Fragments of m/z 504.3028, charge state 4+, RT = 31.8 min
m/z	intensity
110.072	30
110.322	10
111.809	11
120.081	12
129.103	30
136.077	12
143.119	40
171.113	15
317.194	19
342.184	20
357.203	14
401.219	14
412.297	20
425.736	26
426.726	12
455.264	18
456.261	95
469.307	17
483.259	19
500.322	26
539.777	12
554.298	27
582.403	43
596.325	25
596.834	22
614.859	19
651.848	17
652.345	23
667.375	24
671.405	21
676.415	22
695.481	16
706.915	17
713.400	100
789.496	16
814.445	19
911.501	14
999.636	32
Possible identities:
  AVKLGIIQIVEHPALDAAR | 0.99
Mods: none | Theoretical neutral mass: 2013.1735 Da | Explained intensity: 45% | Cleavages seen: 10 of 18 | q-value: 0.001 | Source protein: Putative ABC transport system substrate-binding protein (SAMN02745219_02680, A0A1M6JRJ3) | Position in protein: 35-53 | Precursor neutral mass: 2013.182 Da | Residues whose order the peaks leave open: A1-V2, K3-L4, V10-E11, P13-D16, A17-R19
Annotation: 713.400 (y7); 582.403 (b6); 143.119 (a2); 110.072 (H immonium); 425.736 (y8++); 596.325 (y11++); 652.345 (y12-NH3++ isotope); 412.297 (b4); 317.194 (y3); 469.307 (b5); 651.848 (y12-NH3++); 695.481 (b7); 171.113 (b2); 357.203 (y7++); 539.777 (y10++)

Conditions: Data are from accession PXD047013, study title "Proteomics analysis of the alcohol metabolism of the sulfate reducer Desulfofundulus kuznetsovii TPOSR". The analysed material came from Desulfofundulus sp. TPOSR. Experimental condition: strain: TPOSR (DSM 110707); genome: GCF_011393055.1; material: cells; treatment: methanol (20 mM) as electron donor; time: mid-exponential phase. The digest was prepared with trypsin. Tandem mass spectra were obtained on Orbitrap Exploris 480 by means of HCD fragmentation.